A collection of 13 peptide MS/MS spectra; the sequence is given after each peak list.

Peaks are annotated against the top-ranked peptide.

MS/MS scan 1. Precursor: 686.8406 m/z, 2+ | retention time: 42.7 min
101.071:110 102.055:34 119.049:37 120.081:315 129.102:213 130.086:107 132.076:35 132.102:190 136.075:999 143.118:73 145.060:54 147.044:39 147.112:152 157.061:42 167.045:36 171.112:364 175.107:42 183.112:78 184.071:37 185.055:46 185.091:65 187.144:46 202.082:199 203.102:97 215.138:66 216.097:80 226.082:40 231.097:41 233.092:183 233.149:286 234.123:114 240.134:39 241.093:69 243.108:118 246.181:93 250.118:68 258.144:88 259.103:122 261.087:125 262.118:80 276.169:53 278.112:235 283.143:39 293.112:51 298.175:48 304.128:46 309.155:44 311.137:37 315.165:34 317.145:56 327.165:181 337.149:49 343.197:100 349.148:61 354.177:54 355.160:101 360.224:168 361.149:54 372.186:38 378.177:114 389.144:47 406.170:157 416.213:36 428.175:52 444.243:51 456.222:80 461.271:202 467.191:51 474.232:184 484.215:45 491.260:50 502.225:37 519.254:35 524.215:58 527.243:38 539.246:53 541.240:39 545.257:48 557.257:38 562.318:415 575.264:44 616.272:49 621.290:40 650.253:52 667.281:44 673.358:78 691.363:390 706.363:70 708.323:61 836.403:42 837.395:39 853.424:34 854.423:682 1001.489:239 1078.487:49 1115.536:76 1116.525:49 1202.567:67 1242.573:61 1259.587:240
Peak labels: 147.11 = y1+ +K; 246.18 = y2+ +V; 360.22 = y3+ +N; 461.27 = y4+ +T; 562.32 = y5+ +T; 691.36 = y6+ +E; 854.42 = y7+ +Y; 1001.49 = y8+ +F; 1115.54 = y9+ +N; 1202.57 = y10+ +S; 1259.59 = y11+ +G; 171.11 = b2+ +IG; 258.14 = b3+ +S; 372.19 = b4+ +N; 519.25 = b5+ +F; 129.10 = y1-H2O+; 130.09 = y1-NH3+; 343.20 = y3-NH3+; 444.24 = y4-NH3+; 837.40 = y7-NH3+; 621.29 = y11-H2O++; 240.13 = b3-H2O+; 354.18 = b4-H2O+; 355.16 = b4-NH3+; 502.23 = b5-NH3+; 143.12 = a2+; 491.26 = a5+; 145.06 = internal GS; 175.11 = internal TT-CO; 184.07 = internal SN-H2O; 185.09 = internal TT-H2O; 202.08 = internal SN; 203.10 = internal TT; 216.10 = internal TN; 231.10 = internal ET; 234.12 = internal NF-CO; 241.09 = internal GSN-H2O; 259.10 = internal GSN; 262.12 = internal NF; 283.14 = internal FY-CO; 293.11 = internal YE; 311.14 = internal FY; 315.17 = internal TNV; 317.15 = internal TTN; 349.15 = internal SNF; 406.17 = internal GSNF; 416.21 = internal TTNV; 102.06 = E immonium; 120.08 = F immonium; 136.08 = Y immonium
Putative peptide: IGSNFYETTNVK (prob. 99%)
Chemical formula: C61H93N15O21; Intensity explained: 65%; Neutral mass: 1371.667 Da

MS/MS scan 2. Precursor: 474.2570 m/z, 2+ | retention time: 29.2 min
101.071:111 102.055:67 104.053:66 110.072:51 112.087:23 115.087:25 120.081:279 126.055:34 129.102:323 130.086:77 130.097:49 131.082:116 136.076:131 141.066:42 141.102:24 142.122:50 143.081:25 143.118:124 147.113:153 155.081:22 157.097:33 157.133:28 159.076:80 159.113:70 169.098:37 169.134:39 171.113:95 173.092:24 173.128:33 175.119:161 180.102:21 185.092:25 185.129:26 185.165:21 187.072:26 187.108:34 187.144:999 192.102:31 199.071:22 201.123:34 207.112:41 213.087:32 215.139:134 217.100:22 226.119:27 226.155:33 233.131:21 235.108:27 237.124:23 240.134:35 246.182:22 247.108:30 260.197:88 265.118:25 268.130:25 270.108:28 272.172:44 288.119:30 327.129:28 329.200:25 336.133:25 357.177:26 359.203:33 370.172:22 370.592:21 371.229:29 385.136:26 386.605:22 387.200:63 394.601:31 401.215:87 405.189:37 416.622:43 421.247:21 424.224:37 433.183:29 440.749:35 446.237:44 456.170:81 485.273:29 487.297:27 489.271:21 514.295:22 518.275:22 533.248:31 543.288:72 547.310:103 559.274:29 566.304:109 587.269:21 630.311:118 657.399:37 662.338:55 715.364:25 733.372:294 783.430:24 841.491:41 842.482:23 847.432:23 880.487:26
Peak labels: 147.11 = y1+ +K; 260.20 = y2+ +I; 547.31 = y5+ +GTE; 662.34 = y6+ +D; 733.37 = y7+ +A; 215.14 = b2+ +TI; 559.27 = b6+; 129.10 = y1-H2O+; 130.09 = y1-NH3+; 371.23 = y3-H2O+; 715.36 = y7-H2O+; 187.14 = a2+; 270.11 = internal GTE-H2O; 288.12 = internal GTE; 357.18 = internal IADG; 102.06 = E immonium
Putative peptide: TIADGTEIK (prob. 99%)
Chemical formula: C40H70N10O16; Intensity explained: 40%; Neutral mass: 946.499 Da

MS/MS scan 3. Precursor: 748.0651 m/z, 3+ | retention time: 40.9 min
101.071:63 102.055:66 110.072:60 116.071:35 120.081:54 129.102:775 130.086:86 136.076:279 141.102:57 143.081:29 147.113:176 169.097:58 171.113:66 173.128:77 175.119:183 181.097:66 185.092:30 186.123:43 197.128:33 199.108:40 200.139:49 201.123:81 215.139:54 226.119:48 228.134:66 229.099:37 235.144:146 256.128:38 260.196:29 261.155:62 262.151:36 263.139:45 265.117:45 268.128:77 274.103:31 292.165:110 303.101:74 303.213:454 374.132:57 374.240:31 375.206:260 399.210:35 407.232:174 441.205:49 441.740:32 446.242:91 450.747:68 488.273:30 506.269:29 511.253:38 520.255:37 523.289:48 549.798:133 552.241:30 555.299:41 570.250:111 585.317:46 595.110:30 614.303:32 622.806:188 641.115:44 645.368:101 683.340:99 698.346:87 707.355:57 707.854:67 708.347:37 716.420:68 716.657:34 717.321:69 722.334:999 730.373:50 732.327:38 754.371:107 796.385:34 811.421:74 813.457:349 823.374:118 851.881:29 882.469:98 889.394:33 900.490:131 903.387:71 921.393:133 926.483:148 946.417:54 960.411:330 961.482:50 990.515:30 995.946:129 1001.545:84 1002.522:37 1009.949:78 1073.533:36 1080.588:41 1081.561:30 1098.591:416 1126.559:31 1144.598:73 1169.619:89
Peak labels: 175.12 = y1+ +R; 303.21 = y2+ +K; 645.37 = y6+; 813.46 = y8+ +PA; 407.23 = y8++; 900.49 = y9+ +S; 450.75 = y9++; 1001.55 = y10+ +T; 1098.59 = y11+ +P; 549.80 = y11++; 1169.62 = y12+ +A; 585.32 = y12++; 926.48 = y19++; 263.14 = b2+ +VY; 1144.60 = b11+; 441.74 = y9-H2O++; 1080.59 = y11-H2O+; 1081.56 = y11-NH3+; 961.48 = b20-H2O++; 235.14 = a2+; 226.12 = internal PAG; 228.13 = internal GGL; 256.13 = internal PGT; 441.21 = internal PGTGQ; 446.24 = internal YKPG; 511.25 = internal PTSPAG; 570.25 = internal PGTGQE; 101.07 = Q immonium; 102.06 = E immonium; 136.08 = Y immonium
Putative peptide: VYKPGTGQEIAPTSPAGGLDKR (prob. 90%)
Chemical formula: C98H160N28O32; Intensity explained: 37%; Neutral mass: 2241.173 Da

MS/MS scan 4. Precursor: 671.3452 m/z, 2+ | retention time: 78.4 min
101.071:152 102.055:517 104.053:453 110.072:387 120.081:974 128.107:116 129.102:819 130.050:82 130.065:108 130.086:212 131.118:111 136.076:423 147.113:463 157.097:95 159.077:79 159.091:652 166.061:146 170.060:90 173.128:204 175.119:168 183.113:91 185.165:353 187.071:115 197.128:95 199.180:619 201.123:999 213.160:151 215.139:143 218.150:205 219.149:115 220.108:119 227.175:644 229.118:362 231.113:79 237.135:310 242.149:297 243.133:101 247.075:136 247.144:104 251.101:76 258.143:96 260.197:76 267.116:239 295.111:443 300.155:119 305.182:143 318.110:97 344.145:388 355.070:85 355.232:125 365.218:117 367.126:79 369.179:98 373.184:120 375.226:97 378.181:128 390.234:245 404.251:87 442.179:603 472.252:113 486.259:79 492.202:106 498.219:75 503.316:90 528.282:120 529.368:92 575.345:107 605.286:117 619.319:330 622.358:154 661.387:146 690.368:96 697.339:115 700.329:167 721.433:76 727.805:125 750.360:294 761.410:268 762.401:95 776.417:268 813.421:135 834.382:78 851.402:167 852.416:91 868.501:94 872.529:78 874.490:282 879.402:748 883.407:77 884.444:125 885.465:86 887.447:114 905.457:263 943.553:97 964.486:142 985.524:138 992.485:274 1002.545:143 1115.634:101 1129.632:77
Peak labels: 147.11 = y1+ +K; 218.15 = y2+ +A; 365.22 = y3+ +F; 528.28 = y4+ +Y; 700.33 = y6+ +GD; 884.44 = y8+ +AL; 229.12 = b2+ +DI; 344.15 = b3+ +D; 129.10 = y1-H2O+; 130.09 = y1-NH3+; 201.12 = a2+; 242.15 = internal ALG; 300.16 = internal DLA; 355.23 = internal LALG; 120.08 = F immonium; 136.08 = Y immonium
Putative peptide: DIDLALGDYFAK selected as M+1 (prob. 90%); alternatively GVMDAFVFAVGTK (prob. 5%)
Different peptides fit this precursor.
Chemical formula: C62H93N13O20; Intensity explained: 28%; Neutral mass: 1340.676 Da (M+1 peak)

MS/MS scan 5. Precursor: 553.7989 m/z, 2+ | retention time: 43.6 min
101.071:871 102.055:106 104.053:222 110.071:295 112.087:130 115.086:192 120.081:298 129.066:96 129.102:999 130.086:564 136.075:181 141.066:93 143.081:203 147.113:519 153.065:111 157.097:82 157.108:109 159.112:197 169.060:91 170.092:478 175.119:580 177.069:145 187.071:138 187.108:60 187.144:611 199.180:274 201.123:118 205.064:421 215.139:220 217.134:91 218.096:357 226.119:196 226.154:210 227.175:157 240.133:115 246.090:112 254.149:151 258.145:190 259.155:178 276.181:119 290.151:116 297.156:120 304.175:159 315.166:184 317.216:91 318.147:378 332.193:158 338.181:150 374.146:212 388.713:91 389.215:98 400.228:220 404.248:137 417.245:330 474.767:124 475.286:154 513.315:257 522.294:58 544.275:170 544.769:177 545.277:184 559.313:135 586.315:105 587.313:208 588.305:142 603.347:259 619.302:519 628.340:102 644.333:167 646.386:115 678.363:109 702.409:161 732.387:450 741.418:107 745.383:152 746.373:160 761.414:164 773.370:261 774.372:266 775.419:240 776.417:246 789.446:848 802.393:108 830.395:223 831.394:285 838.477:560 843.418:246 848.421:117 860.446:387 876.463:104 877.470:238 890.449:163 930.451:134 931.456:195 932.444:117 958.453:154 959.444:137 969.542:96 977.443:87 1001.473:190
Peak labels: 147.11 = y1+ +K; 317.22 = y3+ +GI; 404.25 = y4+ +S; 475.29 = y5+ +A; 603.35 = y6+ +Q; 702.41 = y7+ +V; 789.45 = y8+ +S; 205.06 = b2+ +M(+15.99)G; 318.15 = b3+ +I; 129.10 = y1-H2O+; 130.09 = y1-NH3+; 586.32 = y6-NH3+; 141.07 = b2-CH4SO+; 254.15 = b3-CH4SO+; 177.07 = a2+; 290.15 = a3+; 545.28 = p-NH3++; 101.07 = Q immonium; 104.05 = M immonium
Putative peptide: M(+15.99)GISVQASGIK (prob. 99%)
Chemical formula: C46H83N13O16S; Intensity explained: 29%; Neutral mass: 1105.583 Da

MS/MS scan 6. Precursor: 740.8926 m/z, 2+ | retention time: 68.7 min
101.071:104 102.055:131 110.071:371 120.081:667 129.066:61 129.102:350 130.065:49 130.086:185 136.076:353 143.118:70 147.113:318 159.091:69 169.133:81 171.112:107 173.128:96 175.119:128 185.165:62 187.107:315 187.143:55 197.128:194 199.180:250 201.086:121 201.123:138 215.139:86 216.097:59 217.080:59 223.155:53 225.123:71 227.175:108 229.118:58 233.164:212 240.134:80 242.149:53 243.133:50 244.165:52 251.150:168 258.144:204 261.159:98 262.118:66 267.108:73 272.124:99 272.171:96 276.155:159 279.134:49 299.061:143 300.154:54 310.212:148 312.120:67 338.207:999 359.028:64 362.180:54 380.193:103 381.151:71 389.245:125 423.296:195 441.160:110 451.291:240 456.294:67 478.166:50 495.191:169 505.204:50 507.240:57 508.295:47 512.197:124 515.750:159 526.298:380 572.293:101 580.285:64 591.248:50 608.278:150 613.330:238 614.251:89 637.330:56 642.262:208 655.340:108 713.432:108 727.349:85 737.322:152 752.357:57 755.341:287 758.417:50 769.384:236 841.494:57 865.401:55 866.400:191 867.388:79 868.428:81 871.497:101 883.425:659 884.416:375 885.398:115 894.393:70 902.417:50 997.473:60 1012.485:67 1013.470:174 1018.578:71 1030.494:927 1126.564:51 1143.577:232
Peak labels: 147.11 = y1+ +K; 276.16 = y2+ +E; 526.30 = y4+ +HL; 655.34 = y5+ +E; 769.38 = y6+ +N; 883.43 = y7+ +N; 1030.49 = y8+ +F; 515.75 = y8++; 1143.58 = y9+ +L; 572.29 = y9++; 225.12 = b2+ +(-17.03)-QI; 338.21 = b3+ +L; 451.29 = b4+ +L; 129.10 = y1-H2O+; 130.09 = y1-NH3+; 258.14 = y2-H2O+; 637.33 = y5-H2O+; 752.36 = y6-NH3+; 866.40 = y7-NH3+; 1012.49 = y8-H2O+; 1013.47 = y8-NH3+; 507.24 = y8-NH3++; 197.13 = a2+; 310.21 = a3+; 423.30 = a4+; 199.18 = internal IL-CO; 215.14 = internal LE-CO; 223.16 = internal HL-CO; 227.18 = internal IL; 233.16 = internal LF-CO; 243.13 = internal LE; 251.15 = internal HL; 261.16 = internal LF; 262.12 = internal FN; 267.11 = internal EH; 362.18 = internal EHL-H2O; 380.19 = internal EHL; 381.15 = internal NEH; 495.19 = internal NNEH; 505.20 = internal FNNE; 101.07 = Q immonium; 102.06 = E immonium; 110.07 = H immonium; 120.08 = F immonium
Putative peptide: (-17.03)-QILLFNNEHLEK (prob. 99%)
Chemical formula: C68H105N17O20; Intensity explained: 62%; Neutral mass: 1479.771 Da

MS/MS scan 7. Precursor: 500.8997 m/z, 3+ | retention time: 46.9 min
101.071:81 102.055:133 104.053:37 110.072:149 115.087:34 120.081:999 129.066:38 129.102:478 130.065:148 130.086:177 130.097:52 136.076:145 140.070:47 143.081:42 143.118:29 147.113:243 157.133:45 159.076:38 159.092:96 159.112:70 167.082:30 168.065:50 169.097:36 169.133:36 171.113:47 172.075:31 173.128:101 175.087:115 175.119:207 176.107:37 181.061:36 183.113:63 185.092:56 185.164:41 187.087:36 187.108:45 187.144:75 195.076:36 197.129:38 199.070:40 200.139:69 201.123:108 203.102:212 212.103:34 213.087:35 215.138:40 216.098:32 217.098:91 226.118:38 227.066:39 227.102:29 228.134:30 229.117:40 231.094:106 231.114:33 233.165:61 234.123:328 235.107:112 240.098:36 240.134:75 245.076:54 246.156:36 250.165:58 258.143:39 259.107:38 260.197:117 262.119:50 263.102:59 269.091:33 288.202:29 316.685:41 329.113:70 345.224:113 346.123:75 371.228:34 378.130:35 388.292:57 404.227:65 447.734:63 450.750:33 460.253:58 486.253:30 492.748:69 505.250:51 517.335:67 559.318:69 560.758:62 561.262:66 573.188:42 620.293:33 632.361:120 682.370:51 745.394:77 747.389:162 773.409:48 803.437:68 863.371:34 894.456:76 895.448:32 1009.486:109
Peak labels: 147.11 = y1+ +K; 260.20 = y2+ +L; 388.29 = y3+ +K; 517.34 = y4+ +E; 632.36 = y5+ +D; 316.69 = y5++; 747.39 = y6+ +D; 894.46 = y7+ +F; 447.73 = y7++; 1009.49 = y8+ +D; 505.25 = y8++; 620.29 = y10++ +TE; 262.12 = b2+ +NF; 129.10 = y1-H2O+; 130.09 = y1-NH3+; 250.17 = y4-H2O++; 560.76 = y9-H2O++; 234.12 = a2+; 346.12 = internal TED; 371.23 = internal EKL; 378.13 = internal DFD; 486.25 = internal DEKL; 102.06 = E immonium; 120.08 = F immonium; 561.26 = y9-H2O++ isotope
Putative peptide: NFTEDFDDEKLK (prob. 99%)
Chemical formula: C66H97N15O25; Intensity explained: 45%; Neutral mass: 1499.677 Da

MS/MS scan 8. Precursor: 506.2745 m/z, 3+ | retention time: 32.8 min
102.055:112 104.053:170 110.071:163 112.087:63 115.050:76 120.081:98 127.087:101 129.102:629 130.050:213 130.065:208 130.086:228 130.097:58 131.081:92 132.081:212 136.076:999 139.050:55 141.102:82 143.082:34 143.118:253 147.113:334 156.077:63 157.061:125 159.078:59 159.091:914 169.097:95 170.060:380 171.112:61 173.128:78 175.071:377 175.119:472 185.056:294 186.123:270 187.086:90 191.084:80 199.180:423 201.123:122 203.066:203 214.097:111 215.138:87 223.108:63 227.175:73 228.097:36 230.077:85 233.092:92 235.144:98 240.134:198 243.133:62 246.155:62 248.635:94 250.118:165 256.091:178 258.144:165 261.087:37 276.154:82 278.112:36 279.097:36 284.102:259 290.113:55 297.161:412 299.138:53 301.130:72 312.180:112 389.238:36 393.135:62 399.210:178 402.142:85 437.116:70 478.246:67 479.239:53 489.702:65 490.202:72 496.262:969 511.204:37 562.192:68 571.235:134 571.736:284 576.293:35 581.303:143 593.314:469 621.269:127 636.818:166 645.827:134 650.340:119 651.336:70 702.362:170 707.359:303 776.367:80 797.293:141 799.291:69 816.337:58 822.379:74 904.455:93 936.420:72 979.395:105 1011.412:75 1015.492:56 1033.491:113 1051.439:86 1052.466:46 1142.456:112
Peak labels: 147.11 = y1+ +K; 276.15 = y2+ +E; 389.24 = y3+ +L; 776.37 = y6+ +EEE; 904.46 = y7+ +K; 1033.49 = y8+ +E; 581.30 = y9++ +K; 645.83 = y10++ +E; 702.36 = y11++ +I; 227.18 = b2+ +II; 129.10 = y1-H2O+; 130.09 = y1-NH3+; 258.14 = y2-H2O+; 1015.49 = y8-H2O+; 636.82 = y10-H2O++; 199.18 = a2+; 102.06 = E immonium
Putative peptide: IIEKEKEEELEK (prob. 90%)
Chemical formula: C66H113N15O25; Intensity explained: 19%; Neutral mass: 1515.802 Da

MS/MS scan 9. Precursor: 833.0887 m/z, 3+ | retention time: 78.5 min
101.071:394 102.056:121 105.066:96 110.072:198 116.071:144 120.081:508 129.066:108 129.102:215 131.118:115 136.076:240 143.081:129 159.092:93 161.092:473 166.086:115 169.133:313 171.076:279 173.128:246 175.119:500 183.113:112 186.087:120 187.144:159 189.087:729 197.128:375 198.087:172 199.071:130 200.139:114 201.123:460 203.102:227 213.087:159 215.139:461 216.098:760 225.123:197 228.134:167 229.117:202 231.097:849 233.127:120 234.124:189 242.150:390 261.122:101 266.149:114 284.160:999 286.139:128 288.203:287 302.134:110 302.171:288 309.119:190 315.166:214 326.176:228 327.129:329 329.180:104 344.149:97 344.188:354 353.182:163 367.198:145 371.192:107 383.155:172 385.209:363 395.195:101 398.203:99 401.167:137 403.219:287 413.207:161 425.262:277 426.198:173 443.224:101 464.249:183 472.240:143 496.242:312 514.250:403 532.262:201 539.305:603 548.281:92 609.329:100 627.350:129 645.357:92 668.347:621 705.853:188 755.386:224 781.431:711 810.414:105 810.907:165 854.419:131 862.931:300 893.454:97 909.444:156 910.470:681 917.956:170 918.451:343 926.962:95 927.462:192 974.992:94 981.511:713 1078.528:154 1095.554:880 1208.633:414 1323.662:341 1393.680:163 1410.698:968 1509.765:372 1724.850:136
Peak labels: 175.12 = y1+ +R; 288.20 = y2+ +L; 425.26 = y3+ +H; 539.31 = y4+ +N; 668.35 = y5+ +E; 781.43 = y6+ +L; 910.47 = y7+ +E; 981.51 = y8+ +A; 1095.55 = y9+ +N; 548.28 = y9++; 1208.63 = y10+ +L; 1323.66 = y11+ +D; 1410.70 = y12+ +S; 705.85 = y12++; 1509.77 = y13+ +V; 755.39 = y13++; 1724.85 = y15+ +SQ; 862.93 = y15++; 926.96 = y16++ +Q; 189.09 = b2+ +TS; 302.17 = b3+ +I; 403.22 = b4+ +T; 532.26 = b5+ +E; 893.45 = y7-NH3+; 1078.53 = y9-NH3+; 1393.68 = y12-NH3+; 810.41 = y14-H2O++; 810.91 = y14-NH3++; 854.42 = y15-NH3++; 917.96 = y16-H2O++; 918.45 = y16-NH3++; 974.99 = y17-NH3++; 171.08 = b2-H2O+; 284.16 = b3-H2O+; 385.21 = b4-H2O+; 514.25 = b5-H2O+; 161.09 = a2+; 173.13 = internal SI-CO; 183.11 = internal SI-H2O; 186.09 = internal NA; 187.14 = internal IT-CO; 197.13 = internal IT-H2O; 198.09 = internal QS-H2O; 200.14 = internal QV-CO; 201.12 = internal SI; 203.10 = internal TE-CO; 213.09 = internal TE-H2O; 215.14 = internal IT; 216.10 = internal QS; 228.13 = internal QV; 229.12 = internal DL; 231.10 = internal TE; 242.15 = internal LQ; 302.13 = internal VSD; 315.17 = internal SQV; 329.18 = internal LQS; 353.18 = internal ELQ-H2O; 371.19 = internal ELQ; 443.22 = internal QSQV; 472.24 = internal TELQ; 101.07 = Q immonium; 102.06 = E immonium; 110.07 = H immonium; 927.46 = y16++ isotope
Putative peptide: TSITELQSQVSDLNAELENHLR (prob. 99%)
Chemical formula: C104H173N31O40; Intensity explained: 77%; Neutral mass: 2496.244 Da

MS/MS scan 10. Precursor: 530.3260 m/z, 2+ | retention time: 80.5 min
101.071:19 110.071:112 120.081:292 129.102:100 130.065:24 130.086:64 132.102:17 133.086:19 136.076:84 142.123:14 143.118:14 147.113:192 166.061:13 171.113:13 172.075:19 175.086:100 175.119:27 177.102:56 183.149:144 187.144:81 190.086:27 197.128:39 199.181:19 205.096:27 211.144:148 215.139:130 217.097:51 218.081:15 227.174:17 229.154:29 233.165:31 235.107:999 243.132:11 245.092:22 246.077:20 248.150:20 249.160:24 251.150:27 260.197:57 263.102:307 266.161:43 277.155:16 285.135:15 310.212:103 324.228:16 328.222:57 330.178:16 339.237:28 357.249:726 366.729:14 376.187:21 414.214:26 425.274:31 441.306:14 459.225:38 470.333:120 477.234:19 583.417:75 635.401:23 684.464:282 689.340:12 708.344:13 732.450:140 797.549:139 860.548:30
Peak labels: 147.11 = y1+ +K; 260.20 = y2+ +I; 357.25 = y3+ +P; 470.33 = y4+ +L; 583.42 = y5+ +L; 684.46 = y6+ +T; 797.55 = y7+ +I; 263.10 = b2+ +DF; 376.19 = b3+ +I; 477.23 = b4+ +T; 129.10 = y1-H2O+; 130.09 = y1-NH3+; 339.24 = y3-H2O+; 245.09 = b2-H2O+; 459.23 = b4-H2O+; 235.11 = a2+; 183.15 = internal LP-CO; 187.14 = internal IT-CO; 197.13 = internal IT-H2O; 199.18 = internal LL-CO; 211.14 = internal LP; 215.14 = internal IT; 227.17 = internal LL; 310.21 = internal ITL-H2O; 324.23 = internal LLP; 328.22 = internal ITL; 425.27 = internal TLLP; 441.31 = internal ITLL; 120.08 = F immonium
Putative peptide: DFITLLPIK (prob. 99%)
Chemical formula: C52H86N10O13; Intensity explained: 79%; Neutral mass: 1058.637 Da

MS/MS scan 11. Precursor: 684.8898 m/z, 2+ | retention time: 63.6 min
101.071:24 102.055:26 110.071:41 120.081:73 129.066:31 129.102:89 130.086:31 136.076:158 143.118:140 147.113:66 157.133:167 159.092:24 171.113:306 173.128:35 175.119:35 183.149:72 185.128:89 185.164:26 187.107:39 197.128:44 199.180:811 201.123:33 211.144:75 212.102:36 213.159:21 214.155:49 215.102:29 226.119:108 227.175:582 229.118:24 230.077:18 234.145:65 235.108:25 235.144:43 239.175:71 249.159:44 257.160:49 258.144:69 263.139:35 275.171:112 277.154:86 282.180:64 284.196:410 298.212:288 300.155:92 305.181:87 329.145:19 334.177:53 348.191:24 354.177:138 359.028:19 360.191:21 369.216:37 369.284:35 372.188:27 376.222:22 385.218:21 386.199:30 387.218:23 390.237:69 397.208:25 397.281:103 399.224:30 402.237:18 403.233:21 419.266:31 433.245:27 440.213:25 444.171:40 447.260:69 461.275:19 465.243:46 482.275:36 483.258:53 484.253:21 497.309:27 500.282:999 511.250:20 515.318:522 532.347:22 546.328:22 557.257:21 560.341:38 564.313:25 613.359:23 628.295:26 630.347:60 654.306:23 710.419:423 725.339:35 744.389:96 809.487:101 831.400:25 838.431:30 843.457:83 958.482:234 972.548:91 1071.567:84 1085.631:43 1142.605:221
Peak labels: 147.11 = y1+ +K; 234.15 = y2+ +S; 305.18 = y3+ +A; 515.32 = y5+ +PL; 630.35 = y6+ +D; 744.39 = y7+ +N; 843.46 = y8+ +V; 958.48 = y9+ +D; 1071.57 = y10+ +I; 1142.61 = y11+ +A; 227.18 = b2+ +II; 298.21 = b3+ +A; 129.10 = y1-H2O+; 130.09 = y1-NH3+; 497.31 = y5-H2O+; 199.18 = a2+; 282.18 = internal PLA; 300.16 = internal AID; 329.15 = internal DVN; 369.22 = internal PLAS; 397.21 = internal DPLA; 399.22 = internal AIDV; 440.21 = internal NDPL; 444.17 = internal DVND
Putative peptide: IIAIDVNDPLASK (prob. 99%)
Chemical formula: C61H105N15O20; Intensity explained: 40%; Neutral mass: 1367.765 Da

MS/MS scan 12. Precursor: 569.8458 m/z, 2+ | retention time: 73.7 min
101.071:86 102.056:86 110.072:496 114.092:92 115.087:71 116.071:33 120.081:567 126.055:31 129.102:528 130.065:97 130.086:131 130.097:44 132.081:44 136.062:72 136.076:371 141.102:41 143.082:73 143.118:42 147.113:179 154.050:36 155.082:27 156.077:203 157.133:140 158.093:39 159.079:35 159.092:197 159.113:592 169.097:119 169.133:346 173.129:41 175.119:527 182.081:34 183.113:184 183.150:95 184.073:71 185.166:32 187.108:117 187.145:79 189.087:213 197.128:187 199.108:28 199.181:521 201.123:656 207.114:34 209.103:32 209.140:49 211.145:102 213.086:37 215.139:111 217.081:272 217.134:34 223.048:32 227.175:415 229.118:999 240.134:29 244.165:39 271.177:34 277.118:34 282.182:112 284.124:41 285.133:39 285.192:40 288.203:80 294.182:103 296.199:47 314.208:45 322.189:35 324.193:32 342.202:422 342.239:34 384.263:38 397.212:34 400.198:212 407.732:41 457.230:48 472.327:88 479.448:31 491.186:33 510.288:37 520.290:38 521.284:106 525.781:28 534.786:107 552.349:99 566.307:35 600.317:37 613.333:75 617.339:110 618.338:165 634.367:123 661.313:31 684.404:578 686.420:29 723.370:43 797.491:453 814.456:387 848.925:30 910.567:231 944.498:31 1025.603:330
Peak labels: 175.12 = y1+ +R; 288.20 = y2+ +L; 472.33 = y4+ +AL; 285.19 = y5++ +P; 684.40 = y6+ +D; 797.49 = y7+ +L; 910.57 = y8+ +I; 1025.60 = y9+ +D; 229.12 = b2+ +ID; 342.20 = b3+ +I; 158.09 = y1-NH3+; 271.18 = y2-NH3+; 384.26 = y3-NH3+; 552.35 = y5-NH3+; 324.19 = b3-H2O+; 201.12 = a2+; 314.21 = a3+; 282.18 = internal PAL; 284.12 = internal DPA; 457.23 = internal DILD
Putative peptide: IDILDPALLR (prob. 90%)
Chemical formula: C52H91N13O15; Intensity explained: 34%; Neutral mass: 1137.677 Da

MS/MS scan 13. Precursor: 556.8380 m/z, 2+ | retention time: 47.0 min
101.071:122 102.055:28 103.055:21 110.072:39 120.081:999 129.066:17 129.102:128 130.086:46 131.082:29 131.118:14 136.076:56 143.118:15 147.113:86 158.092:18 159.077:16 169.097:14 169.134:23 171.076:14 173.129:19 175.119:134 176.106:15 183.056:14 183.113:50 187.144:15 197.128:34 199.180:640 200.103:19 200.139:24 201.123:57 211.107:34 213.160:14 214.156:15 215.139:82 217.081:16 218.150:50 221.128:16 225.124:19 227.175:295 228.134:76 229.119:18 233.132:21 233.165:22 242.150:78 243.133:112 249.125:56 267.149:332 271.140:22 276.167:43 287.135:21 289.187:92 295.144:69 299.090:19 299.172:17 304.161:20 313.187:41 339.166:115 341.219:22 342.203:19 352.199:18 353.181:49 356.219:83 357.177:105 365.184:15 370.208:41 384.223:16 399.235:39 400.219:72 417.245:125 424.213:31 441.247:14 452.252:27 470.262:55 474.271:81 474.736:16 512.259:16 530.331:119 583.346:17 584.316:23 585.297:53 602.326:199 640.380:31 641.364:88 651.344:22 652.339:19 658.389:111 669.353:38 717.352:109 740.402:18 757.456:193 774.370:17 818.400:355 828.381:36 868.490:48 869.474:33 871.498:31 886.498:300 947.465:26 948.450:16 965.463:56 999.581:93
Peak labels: 147.11 = y1+ +K; 218.15 = y2+ +A; 289.19 = y3+ +A; 417.25 = y4+ +Q; 530.33 = y5+ +L; 658.39 = y6+ +Q; 757.46 = y7+ +V; 886.50 = y8+ +E; 999.58 = y9+ +L; 227.18 = b2+ +IL; 356.22 = b3+ +E; 583.35 = b5+ +VQ; 129.10 = y1-H2O+; 130.09 = y1-NH3+; 200.14 = y2-H2O+; 201.12 = y2-NH3+; 399.24 = y4-H2O+; 400.22 = y4-NH3+; 641.36 = y6-NH3+; 868.49 = y8-H2O+; 869.47 = y8-NH3+; 199.18 = a2+; 271.14 = internal QAA; 313.19 = internal LQA; 339.17 = internal EVQ-H2O; 341.22 = internal VQL; 342.20 = internal LEV; 357.18 = internal EVQ; 370.21 = internal QLQ; 384.22 = internal LQAA; 441.25 = internal QLQA; 470.26 = internal LEVQ; 101.07 = Q immonium; 102.06 = E immonium
Putative peptide: ILEVQLQAAK (prob. 99%)
Chemical formula: C50H89N13O15; Intensity explained: 46%; Neutral mass: 1111.661 Da

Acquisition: The sample was sourced from Drosophila melanogaster. The protein sample was treated with trypsin for digestion. Fragmentation: HCD; instrument: Q Exactive.